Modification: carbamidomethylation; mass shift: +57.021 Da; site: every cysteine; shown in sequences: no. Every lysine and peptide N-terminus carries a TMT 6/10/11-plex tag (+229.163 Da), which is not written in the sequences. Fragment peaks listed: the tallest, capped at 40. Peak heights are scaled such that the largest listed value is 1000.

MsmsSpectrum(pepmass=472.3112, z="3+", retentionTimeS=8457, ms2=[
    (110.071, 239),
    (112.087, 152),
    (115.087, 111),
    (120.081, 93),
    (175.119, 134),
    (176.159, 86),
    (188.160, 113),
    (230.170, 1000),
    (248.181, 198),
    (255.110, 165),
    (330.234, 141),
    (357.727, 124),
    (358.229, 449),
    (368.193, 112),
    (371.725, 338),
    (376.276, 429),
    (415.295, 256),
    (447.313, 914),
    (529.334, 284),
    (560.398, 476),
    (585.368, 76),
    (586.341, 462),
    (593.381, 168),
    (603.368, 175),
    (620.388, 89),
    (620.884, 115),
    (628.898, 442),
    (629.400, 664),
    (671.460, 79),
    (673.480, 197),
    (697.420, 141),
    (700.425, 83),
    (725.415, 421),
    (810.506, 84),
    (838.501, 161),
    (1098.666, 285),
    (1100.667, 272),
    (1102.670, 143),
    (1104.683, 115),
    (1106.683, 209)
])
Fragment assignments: 230.170 whole tag, 447.313 y2, 560.398 y3, 586.341 b3, 358.229 b1, 376.276 y1, 725.415 b4-NH3, 371.725 b4^2, 415.295 y5^2, 673.480 y4, 838.501 b5-NH3, 112.087 immonium R-NH3, 330.234 a1
Likeliest peptide: QLDRIIAK
Confidence in the match: near certain
PTMs: only the fixed ones | Formula: C58[13C]8H117N15[15N]2O16 | Calculated mass: 1413.9073 Da | Mass error: +3.1 ppm | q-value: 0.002 | Protein match: ATP-dependent RNA helicase DHX15 (Dhx15, O35286) | Location: 779-786 | Observed mass: 1413.912 Da

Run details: Sample species: Mus musculus. Sample details: strain: C3H/10T1/2; material: cell lysate; extract: 4xS1m aptamer RNA pulldown, RNase A eluate. Protein digestion was performed with trypsin. The fragmentation method was HCD, and the measurements were made on LTQ Orbitrap Elite.